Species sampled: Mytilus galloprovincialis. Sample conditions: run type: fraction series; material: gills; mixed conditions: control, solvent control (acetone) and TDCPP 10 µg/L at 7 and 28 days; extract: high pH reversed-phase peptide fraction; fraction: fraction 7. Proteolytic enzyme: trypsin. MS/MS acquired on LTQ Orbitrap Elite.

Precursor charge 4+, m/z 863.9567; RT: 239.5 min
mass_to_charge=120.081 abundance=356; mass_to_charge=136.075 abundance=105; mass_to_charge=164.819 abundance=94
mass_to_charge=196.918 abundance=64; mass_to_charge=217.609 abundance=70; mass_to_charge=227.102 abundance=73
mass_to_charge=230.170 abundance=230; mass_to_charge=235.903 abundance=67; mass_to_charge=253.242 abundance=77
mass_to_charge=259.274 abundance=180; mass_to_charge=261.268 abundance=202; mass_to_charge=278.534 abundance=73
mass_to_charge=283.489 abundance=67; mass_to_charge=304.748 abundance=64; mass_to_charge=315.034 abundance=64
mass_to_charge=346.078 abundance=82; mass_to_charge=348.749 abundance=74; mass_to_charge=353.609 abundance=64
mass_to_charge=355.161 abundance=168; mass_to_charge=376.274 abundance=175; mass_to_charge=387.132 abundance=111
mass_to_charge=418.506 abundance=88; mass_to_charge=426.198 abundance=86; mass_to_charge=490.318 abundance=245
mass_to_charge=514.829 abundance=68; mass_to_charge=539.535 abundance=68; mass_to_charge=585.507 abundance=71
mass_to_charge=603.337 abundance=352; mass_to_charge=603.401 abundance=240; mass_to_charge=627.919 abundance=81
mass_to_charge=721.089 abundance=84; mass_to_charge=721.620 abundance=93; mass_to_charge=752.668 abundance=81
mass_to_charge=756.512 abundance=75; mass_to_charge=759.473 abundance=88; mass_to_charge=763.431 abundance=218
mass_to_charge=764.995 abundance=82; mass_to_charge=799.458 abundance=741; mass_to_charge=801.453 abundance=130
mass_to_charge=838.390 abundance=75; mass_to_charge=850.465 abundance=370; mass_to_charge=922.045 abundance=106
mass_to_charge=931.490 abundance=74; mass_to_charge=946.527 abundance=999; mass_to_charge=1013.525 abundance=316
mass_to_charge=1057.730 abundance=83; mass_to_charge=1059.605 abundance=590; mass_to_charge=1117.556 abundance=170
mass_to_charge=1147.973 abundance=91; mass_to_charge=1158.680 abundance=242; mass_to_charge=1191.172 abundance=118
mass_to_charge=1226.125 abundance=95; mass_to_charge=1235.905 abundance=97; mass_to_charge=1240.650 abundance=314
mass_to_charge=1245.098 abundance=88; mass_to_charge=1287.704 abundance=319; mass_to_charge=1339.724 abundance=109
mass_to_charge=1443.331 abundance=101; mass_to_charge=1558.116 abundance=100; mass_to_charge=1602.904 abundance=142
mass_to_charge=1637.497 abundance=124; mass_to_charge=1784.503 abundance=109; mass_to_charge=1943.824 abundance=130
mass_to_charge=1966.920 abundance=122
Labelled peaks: [(376.274, "y1"), (490.318, "y2"), (603.401, "y3"), (763.431, "y4"), (850.465, "y5"), (1013.525, "y6"), (1240.650, "y9"), (1339.724, "y10"), (603.337, "b3"), (799.458, "b5"), (946.527, "b6"), (1059.605, "b7"), (1158.680, "b8"), (1287.704, "b9"), (227.102, "internal-EP"), (355.161, "internal-PEQ"), (387.132, "internal-C[Carbamidomethyl]PE"), (426.198, "internal-PEQA"), (120.081, "immonium F"), (136.075, "immonium Y"), (230.170, "tag ion")]
ID: [TMT6plex]-IMEPVFLVEIQC[Carbamidomethyl]PEQAVGGIYSC[Carbamidomethyl]LNK[TMT6plex]
Chance of being right: 99%
PTMs: a TMT 6/10/11-plex tag on the N-terminus, carbamidomethylation on C12, carbamidomethylation on C23 and a TMT 6/10/11-plex tag on K26; Mass error: +0.5 ppm; Share of listed intensity explained: 61%; Bond coverage: 14 of 25; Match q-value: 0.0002; Protein: Elongation factor 2 (MGAL_10B026869, A0A8B6EYD8); Protein positions: 724-749; Neutral mass: 3451.798 Da